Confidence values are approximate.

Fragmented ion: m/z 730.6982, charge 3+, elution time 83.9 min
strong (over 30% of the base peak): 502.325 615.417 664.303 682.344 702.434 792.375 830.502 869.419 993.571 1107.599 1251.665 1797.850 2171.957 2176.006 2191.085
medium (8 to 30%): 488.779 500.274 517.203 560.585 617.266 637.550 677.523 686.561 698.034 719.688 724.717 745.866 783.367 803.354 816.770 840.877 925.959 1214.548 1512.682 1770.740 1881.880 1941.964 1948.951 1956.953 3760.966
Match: M[+15.9949]KIGM[+15.9949]AQFGSNYQSIIELK (0.99)
PTMs: oxidation on M1 and oxidation on M5 | Explained intensity: 37% | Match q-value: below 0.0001 | Protein match: Collagen alpha-5(VI) chain (COL6A5, A8TX70) | Residues: 1042-1060
Marked peaks: y8-NH3++ at 488.779; y4 at 502.325; y5 at 615.417; b6 at 664.303; y6 at 702.434; b7 at 792.375; y7 at 830.502; y8 at 993.571; y9 at 1107.599; y11 at 1251.665

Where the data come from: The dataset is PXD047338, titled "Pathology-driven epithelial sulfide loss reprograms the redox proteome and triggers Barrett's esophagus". The specimen is from Homo sapiens. Conditions of this sample: material: esophageal biopsy. The peptides result from digestion with trypsin. Instrument | timsTOF Pro 2.